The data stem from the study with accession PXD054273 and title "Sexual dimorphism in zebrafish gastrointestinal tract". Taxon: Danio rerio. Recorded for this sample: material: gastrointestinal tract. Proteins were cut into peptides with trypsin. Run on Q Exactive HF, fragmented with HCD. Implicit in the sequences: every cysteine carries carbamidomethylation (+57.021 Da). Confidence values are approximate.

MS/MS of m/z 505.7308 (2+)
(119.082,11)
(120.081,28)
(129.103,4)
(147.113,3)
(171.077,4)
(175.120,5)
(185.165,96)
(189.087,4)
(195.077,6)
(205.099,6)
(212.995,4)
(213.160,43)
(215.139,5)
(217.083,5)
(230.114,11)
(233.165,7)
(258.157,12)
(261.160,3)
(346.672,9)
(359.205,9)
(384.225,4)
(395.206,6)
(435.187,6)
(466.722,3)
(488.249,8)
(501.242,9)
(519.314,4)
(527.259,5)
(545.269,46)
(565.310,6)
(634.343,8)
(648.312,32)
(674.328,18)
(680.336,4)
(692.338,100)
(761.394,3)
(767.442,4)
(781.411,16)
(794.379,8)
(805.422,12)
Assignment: TDNDGLGYR
Reliability: 0.90
Modified residues: none | Mass error: +0.6 ppm | Matched intensity: 7% | Cleavages seen: 5 of 8 | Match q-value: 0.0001 | Source protein: Low-density lipoprotein receptor-related protein 2 (lrp2b, A0A8M9Q8X3) | Residues: 673-681 | Species: Danio rerio | Order not fixed by the main ion series: T1-D2, G5-L6, G7-Y8
Interpreted peaks:
  175.120 y1
  189.087 a2
  217.083 b2
  395.206 y3
  565.310 y5
  680.336 y6
  794.379 y7